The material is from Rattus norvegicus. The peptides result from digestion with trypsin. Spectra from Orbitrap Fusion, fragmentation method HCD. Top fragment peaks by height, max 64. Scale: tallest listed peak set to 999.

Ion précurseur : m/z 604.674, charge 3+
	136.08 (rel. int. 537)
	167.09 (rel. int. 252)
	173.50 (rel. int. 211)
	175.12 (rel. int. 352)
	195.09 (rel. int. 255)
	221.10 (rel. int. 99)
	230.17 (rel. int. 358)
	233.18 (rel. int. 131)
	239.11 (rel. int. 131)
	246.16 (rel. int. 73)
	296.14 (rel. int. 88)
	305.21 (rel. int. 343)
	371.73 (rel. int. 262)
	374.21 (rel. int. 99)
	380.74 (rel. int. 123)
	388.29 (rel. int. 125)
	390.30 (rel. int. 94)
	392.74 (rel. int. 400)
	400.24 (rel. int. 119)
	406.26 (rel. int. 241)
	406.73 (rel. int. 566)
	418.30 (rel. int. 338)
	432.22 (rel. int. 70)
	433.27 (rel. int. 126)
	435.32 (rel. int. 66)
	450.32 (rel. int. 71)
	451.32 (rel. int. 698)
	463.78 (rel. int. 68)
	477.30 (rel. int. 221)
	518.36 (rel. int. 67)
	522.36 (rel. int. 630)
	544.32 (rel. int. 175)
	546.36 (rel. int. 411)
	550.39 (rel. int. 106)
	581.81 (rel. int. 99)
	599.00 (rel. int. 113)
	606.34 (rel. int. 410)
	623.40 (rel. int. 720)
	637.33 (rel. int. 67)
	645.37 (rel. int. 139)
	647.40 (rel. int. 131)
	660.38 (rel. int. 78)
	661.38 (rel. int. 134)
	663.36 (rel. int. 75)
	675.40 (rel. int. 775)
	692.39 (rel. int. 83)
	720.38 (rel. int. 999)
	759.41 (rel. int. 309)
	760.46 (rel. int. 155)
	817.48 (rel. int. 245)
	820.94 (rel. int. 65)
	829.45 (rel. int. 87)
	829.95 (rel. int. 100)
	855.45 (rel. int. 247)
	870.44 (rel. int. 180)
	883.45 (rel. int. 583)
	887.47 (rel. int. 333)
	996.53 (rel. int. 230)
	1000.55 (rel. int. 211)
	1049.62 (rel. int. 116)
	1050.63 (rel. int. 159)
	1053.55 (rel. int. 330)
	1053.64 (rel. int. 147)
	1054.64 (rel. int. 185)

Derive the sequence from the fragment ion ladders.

The precursor is at m/z 604.674, its charge is 3+, and its neutral mass is 1811.000 Da.

y ladder as read from the C-terminus, with water plus a proton (19.018) as the base:
y1 175.12: +156.10 = R
y3 374.21: +199.09 = a mass that would fit A + Q
y5 544.32: +170.11 = a mass that would fit A + V, or G + L/I
y6 645.37: +101.05 = T
y7 759.41: +114.04 = N
y8 887.47: +128.06 = Q
y9 1000.55: +113.08 = L/I
MH+ - last y ion: 811.46 = residues not identified by this step

From the N-terminus, the b series, with one proton (1.007) as its origin:
b1 418.30: +417.29 = L/I with the terminal +304.21
b2 546.36: +128.06 = Q
b3 675.40: +129.04 = E

Between the cleavages of b 675.40 and y 1000.55, by the precursor mass: 137.06 = H

Partial sequence: [TMTpro]-LQEHLQNT(170.11 Da)(199.09 Da)R. Leu and Ile weigh the same, so both are written L.

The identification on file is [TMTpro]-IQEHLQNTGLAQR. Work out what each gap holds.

The gap of 170.11 is GL, calculated 170.106.
The gap of 199.09 is AQ, calculated 199.096.
The whole peptide comes to 1810.997 Da, against 1811.000 measured.

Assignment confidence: very strong, 99%
Peak annotations: 675.40: b3 | 406.73: b4^2 | 546.36: b2 | 175.12: y1 | 305.21: whole tag | 418.30: b1 | 887.47: y8 | 759.41: y7 | 1000.55: y9 | 870.44: y8-17 | 544.32: y5 | 645.37: y6 | 647.40: a3 | 599.00: p-17^3 | 374.21: y3 | 390.30: a1 | 663.36: b9^2 | 518.36: a2